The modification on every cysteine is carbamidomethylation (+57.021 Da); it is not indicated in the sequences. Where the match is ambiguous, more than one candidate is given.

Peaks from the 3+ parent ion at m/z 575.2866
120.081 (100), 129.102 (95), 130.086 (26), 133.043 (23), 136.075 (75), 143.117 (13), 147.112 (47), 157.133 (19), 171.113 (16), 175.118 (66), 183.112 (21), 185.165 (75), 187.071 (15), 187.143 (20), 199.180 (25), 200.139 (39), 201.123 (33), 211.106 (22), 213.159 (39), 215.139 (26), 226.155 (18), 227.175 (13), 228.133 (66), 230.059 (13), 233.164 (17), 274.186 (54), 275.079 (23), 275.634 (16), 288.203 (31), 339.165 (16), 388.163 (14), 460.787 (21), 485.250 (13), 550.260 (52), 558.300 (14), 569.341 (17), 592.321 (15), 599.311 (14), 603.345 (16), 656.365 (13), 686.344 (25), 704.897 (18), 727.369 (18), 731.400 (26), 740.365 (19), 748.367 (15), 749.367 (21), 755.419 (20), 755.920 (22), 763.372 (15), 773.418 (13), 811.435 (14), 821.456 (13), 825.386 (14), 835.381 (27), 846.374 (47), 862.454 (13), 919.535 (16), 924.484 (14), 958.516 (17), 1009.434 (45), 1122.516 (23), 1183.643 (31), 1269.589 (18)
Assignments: 147.112 y1 | 599.311 y5 | 686.344 y6 | 846.374 y7 | 1009.434 y8 | 1122.516 y9 | 1269.589 y10 | 228.133 b2 | 129.102 y1-H2O | 130.086 y1-NH3 | 211.106 b2-NH3 | 339.165 b3-NH3 | 200.139 a2 | 120.081 immonium F | 133.043 immonium C(cam) | 136.075 immonium Y
Peptide: VQQVFLYCSSHVEK [0.99]
Molecular formula: C77H118N20O23S | Precursor mass error: -1.1 ppm | Cleavages seen: 8 of 13 | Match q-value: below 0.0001 | From protein: Translation initiation factor eIF2B subunit epsilon (100124261, A0A7M7GI76) | Residues: 65-78 | Neutral mass: 1722.838 Da | Residues whose order the peaks leave open: V1-Q2, Q3-V4, S10-E13

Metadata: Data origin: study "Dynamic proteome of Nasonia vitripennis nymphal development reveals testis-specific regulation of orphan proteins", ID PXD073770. The material is from Nasonia vitripennis. The protein sample was treated with trypsin for digestion. The experiment used Q Exactive HF as its mass spectrometer.